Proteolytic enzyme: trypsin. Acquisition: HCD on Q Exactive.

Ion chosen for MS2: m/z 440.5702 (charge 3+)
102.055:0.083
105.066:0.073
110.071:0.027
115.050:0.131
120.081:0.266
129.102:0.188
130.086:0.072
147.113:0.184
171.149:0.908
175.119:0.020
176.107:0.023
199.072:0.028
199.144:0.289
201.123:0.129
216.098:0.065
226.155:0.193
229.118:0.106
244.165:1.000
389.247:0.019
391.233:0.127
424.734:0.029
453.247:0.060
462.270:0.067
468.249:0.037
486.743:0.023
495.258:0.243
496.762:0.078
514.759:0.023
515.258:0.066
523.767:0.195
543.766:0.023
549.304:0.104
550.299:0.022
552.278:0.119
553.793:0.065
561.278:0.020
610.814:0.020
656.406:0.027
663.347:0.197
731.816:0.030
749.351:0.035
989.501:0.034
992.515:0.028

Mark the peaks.
m/z 147.11: y1 +K
m/z 244.17: y2 +P
m/z 391.23: y3 +F
m/z 462.27: y4 +A
m/z 549.30: y5 +S
m/z 663.35: y6 +N
m/z 453.25: y7++ +K(gg)
m/z 992.52: y8 +S
m/z 496.76: y8++
m/z 561.28: y9++ +E
m/z 610.81: y10++ +V
m/z 199.14: b2 +VV
m/z 129.10: y1-H2O
m/z 130.09: y1-NH3
m/z 226.16: y2-H2O
m/z 552.28: y9-H2O++
m/z 171.15: a2
m/z 201.12: VE-CO internal
m/z 229.12: VE internal
m/z 515.26: K(gg)NSA internal
m/z 102.06: Imm-E
m/z 120.08: Imm-F

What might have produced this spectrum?
VVESK(gg)NSAFPK
Match probability: 0.99

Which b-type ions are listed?
b2.